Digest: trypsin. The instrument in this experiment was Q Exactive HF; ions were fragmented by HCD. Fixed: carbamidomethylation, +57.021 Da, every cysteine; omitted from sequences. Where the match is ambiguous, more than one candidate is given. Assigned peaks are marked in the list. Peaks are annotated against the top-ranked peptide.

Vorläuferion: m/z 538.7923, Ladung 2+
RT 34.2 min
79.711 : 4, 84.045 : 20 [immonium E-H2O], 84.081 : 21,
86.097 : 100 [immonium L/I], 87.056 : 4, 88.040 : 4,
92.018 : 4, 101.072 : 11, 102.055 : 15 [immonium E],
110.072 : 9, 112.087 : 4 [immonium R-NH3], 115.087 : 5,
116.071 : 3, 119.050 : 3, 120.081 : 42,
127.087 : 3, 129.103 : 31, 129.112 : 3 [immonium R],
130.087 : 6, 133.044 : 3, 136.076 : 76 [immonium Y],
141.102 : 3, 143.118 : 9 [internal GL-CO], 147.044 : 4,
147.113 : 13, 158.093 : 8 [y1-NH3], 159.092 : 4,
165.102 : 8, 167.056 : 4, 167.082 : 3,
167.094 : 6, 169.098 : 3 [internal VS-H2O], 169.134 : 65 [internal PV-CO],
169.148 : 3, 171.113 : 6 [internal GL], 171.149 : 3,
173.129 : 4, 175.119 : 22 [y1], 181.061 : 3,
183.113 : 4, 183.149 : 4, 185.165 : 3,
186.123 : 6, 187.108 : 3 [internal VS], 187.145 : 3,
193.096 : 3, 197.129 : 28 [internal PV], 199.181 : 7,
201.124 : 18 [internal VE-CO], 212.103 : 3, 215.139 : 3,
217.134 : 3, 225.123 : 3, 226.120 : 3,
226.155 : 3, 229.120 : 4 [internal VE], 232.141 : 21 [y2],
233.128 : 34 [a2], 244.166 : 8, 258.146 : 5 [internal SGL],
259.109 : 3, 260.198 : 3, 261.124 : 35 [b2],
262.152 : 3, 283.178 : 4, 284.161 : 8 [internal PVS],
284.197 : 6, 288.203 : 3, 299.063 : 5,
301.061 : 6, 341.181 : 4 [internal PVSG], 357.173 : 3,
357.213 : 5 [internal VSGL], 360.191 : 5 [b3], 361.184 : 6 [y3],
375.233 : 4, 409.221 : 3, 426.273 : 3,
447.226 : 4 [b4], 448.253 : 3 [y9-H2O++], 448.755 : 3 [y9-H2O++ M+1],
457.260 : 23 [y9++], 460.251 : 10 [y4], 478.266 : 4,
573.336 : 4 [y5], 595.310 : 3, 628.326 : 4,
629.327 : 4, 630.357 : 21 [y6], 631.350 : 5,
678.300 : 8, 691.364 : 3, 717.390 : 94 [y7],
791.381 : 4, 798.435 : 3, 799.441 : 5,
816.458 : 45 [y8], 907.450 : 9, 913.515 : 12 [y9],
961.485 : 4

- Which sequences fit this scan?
  YPVSGLVEGR - 99%

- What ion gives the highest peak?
  The signal at m/z 86.097 is annotated immonium L/I: the immonium ion of leucine or isoleucine.

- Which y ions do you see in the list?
  y1, y2, y3, y4, y5, y6, y7, y8 and y9.